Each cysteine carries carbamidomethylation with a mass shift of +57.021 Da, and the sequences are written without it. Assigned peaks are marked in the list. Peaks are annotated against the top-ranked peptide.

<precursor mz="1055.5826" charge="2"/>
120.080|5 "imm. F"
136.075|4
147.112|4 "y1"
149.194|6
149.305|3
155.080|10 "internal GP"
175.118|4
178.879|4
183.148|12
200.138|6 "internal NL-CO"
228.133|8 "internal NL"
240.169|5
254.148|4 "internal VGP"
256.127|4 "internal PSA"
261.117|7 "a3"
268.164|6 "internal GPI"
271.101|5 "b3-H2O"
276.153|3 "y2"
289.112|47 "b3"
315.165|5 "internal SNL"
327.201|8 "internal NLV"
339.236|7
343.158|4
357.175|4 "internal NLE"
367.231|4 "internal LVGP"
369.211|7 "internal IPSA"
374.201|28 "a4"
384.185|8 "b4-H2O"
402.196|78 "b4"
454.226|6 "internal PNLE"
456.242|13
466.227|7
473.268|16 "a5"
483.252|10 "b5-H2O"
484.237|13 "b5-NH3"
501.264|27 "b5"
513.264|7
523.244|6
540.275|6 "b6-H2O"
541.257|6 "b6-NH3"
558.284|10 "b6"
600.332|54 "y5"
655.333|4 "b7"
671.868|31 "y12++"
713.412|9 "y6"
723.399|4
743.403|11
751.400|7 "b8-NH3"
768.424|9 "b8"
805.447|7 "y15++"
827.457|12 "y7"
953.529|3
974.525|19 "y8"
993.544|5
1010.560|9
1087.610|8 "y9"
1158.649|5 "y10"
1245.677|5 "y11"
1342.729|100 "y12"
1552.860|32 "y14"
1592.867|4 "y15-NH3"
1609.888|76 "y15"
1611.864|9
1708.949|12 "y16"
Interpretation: SSNLVGPIPSAIFNLPNLEK [99%]
Share of listed intensity explained: 86%
Bond coverage: 15 of 19
Species: Marchantia polymorpha

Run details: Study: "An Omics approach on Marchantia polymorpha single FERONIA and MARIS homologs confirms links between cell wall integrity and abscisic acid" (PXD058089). Sample species: Marchantia polymorpha. Experimental condition: run type: fraction series; material: thallus with rhizoids; pooled conditions: Tak-1, Tak-2, Mpfer-1, Mpmri-1; extract: strong cation exchange fractionation; fraction: SCX fraction 8. Proteins were cut into peptides with trypsin. Recorded with HCD fragmentation (instrument: Q Exactive Plus).